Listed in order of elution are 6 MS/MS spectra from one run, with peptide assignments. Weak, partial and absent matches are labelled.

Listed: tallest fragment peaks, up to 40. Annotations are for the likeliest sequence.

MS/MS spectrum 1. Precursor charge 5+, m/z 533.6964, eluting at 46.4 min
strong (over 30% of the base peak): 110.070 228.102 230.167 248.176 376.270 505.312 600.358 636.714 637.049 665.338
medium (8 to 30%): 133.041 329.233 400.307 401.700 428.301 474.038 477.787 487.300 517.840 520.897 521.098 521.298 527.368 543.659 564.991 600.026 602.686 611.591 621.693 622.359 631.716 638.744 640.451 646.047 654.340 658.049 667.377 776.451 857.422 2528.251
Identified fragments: -
Candidates: none found
Precursor neutral mass: 2663.446 Da

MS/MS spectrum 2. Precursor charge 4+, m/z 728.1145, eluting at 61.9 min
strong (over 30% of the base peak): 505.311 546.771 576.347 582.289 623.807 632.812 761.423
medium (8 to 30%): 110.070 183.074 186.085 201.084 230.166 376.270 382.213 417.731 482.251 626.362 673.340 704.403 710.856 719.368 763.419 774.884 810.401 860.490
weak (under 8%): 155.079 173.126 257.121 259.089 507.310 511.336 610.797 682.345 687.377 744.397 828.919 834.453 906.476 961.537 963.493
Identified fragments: y6 834.45 | y6(2+) 417.73 | y7 +E 963.49 | y7(2+) 482.25 | y8(2+) +E 546.77 | y14(2+) 906.48
Candidates:
- (+229.16)-M(+15.99)LSISSAYVRLTYSEEM(+15.99)AVWRR (prob. 40%)
- none of these (prob. 60%)
Precursor neutral mass: 2908.429 Da

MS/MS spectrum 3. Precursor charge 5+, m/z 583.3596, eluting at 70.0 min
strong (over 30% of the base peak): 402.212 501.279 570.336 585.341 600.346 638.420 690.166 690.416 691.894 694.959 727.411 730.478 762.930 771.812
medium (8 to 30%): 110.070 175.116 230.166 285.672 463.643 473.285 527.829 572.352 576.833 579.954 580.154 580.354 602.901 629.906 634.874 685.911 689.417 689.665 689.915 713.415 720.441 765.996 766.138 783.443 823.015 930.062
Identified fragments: -
Candidates: unidentified
Precursor neutral mass: 2911.762 Da

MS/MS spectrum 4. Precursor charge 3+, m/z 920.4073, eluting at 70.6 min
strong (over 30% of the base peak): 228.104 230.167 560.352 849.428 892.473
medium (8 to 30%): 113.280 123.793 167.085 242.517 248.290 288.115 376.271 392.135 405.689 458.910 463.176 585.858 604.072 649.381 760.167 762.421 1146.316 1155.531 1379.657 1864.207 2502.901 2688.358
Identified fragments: -
Candidates: no peptide assigned
Precursor neutral mass: 2758.200 Da

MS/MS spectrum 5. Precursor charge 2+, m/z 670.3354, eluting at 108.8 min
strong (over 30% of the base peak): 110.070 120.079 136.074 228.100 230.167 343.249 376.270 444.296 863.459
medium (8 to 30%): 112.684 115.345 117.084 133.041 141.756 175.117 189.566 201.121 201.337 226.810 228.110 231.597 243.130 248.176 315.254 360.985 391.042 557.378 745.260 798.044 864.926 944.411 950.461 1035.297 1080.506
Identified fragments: -
Candidates: none found
Precursor neutral mass: 1338.656 Da

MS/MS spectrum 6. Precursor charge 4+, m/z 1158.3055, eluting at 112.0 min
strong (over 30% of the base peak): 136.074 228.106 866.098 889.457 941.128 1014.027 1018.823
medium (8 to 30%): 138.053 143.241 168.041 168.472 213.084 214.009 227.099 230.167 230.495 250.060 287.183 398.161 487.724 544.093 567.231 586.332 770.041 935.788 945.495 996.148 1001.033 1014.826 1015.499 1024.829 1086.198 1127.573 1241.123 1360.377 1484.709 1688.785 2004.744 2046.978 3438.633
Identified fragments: -
Candidates: none found
Precursor neutral mass: 4629.193 Da

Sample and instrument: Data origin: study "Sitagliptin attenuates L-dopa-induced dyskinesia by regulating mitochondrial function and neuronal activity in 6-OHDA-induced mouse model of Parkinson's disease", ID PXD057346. Taxonomy: Mus musculus. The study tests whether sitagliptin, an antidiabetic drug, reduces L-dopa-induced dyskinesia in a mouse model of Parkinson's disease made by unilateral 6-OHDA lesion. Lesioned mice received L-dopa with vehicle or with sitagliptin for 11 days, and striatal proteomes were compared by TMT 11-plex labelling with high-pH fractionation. Conditions of this sample: run type: fraction series; material: striatum; mixed conditions: vehicle + L-dopa and sitagliptin + L-dopa; fraction: fraction 09. Protein cleavage by trypsin. Acquisition details: instrument Orbitrap Exploris 240, fragmentation HCD.